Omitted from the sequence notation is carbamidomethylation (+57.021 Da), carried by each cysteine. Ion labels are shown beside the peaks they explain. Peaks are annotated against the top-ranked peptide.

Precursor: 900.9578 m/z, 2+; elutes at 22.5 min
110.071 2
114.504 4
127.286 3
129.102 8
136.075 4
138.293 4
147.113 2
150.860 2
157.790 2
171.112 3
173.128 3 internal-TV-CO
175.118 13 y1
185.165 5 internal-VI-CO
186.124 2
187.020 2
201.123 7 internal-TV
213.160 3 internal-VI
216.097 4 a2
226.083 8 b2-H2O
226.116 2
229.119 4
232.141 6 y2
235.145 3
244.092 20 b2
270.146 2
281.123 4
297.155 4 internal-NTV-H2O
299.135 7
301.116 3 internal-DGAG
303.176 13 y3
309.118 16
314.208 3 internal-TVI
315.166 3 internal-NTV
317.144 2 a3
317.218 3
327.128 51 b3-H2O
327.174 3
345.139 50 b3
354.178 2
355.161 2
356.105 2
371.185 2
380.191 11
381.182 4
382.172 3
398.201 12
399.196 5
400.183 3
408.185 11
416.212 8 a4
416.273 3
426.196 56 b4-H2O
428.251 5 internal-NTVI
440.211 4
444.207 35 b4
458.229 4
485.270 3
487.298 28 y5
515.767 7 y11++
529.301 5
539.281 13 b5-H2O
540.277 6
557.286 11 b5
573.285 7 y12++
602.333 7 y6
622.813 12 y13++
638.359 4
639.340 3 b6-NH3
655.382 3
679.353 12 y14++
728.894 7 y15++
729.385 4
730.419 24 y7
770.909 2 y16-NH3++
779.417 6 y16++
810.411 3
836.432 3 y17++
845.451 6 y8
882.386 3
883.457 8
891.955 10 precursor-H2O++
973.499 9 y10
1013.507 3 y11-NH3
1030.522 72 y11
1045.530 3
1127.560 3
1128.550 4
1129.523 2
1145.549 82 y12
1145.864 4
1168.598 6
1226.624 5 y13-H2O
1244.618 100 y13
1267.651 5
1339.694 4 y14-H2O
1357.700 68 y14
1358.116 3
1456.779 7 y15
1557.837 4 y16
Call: ENTVIVDGAGDKDAIAGR
Match confidence: near certain
Molecular formula: C74H125N23O29
Calculated monoisotopic mass: 1799.9014 Da
Bonds covered: 15 of 17
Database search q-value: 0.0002
Stretches of unproven order: A9-G10, A14-I15

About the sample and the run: Recorded for this sample: organism: human gut metagenome; material: feces (ex vivo cultured gut microbiota). Peptides were produced with trypsin as the protease. MS2 spectra: HCD, acquired on Orbitrap Exploris 480.